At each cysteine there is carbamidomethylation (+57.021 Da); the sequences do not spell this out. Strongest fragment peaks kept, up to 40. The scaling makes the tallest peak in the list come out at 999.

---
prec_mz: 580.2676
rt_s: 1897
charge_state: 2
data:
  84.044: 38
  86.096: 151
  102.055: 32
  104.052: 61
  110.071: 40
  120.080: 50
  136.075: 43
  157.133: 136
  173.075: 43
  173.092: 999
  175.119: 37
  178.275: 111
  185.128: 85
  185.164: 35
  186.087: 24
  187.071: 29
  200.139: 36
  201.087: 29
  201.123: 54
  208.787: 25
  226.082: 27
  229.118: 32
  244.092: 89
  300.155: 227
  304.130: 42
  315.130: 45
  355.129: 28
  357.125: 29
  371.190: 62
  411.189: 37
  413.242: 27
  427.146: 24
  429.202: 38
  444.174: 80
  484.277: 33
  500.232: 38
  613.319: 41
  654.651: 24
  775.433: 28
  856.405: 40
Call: ALDIAENEMPG, probability 99%
Chemical formula: C48H78N12O19S
Share of listed intensity explained: 74%
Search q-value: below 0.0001
Source protein: Adenosylhomocysteinase (AHCY, P23526)
Residues: 21-31
Species: Homo sapiens
Order not shown by the fragments: A1-L2, N7-E8, P10-G11
Peak annotations: 84.04 is immonium E-H2O | 86.10 is immonium L/I | 102.06 is immonium E | 104.05 is immonium M | 157.13 is a_2 | 173.09 is y_2 | 185.13 is b_2 | 201.09 is AE internal | 201.12 is LD-CO internal | 226.08 is EN-H2O internal | 229.12 is LD internal | 244.09 is EN internal | 300.16 is b_3 | 304.13 is y_3 | 315.13 is AEN internal | 413.24 is b_4 | 444.17 is AENE internal | 484.28 is b_5 | 613.32 is b_6 | 856.41 is b_8

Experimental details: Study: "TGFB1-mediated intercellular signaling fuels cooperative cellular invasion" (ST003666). The sample comes from Homo sapiens. Experimental condition: material: conditioned medium; strain: leader subpopulation. Cleavage enzyme: trypsin. MS2 spectra: HCD, acquired on Thermo Orbitrap Fusion Lumos Tribrid.